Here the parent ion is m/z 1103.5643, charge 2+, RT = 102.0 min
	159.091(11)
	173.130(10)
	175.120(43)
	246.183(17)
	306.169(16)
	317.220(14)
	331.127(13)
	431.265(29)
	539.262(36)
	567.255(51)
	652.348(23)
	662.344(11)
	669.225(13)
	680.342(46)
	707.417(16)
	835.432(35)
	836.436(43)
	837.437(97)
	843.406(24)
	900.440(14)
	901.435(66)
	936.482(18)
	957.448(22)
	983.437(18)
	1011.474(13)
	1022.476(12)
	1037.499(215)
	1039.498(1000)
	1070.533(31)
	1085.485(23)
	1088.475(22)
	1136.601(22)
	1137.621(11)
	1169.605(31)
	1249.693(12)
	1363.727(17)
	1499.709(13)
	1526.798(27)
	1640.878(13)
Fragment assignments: 173.130 = a2 | 246.183 = y2 | 317.220 = y3 | 431.265 = y4 | 539.262 = a5 | 567.255 = b5 | 652.348 = a6 | 680.342 = b6 | 707.417 = y6 | 843.406 = b7 | 936.482 = y9 | 957.448 = b8 | 1070.533 = b9 | 1136.601 = y11 | 1169.605 = b10 | 1249.693 = y12 | 1363.727 = y13 | 1499.709 = b14 | 1526.798 = y14
Peptide call: SINDHLYNLVTGGDYINAVK 0.99
Modifications: none
Error: +3.4 ppm
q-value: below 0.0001
Measured neutral mass: 2205.114 Da
Stretches of unproven order: S1-H5, G12-D14, Y15-I16, V19-K20

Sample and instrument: This one is from Bombyx mori. The sample: material: whole animal; time: egg, freshly laid (white); stage: egg. The protease here was trypsin. MS instrument: Orbitrap Exploris 480 | fragmentation: HCD.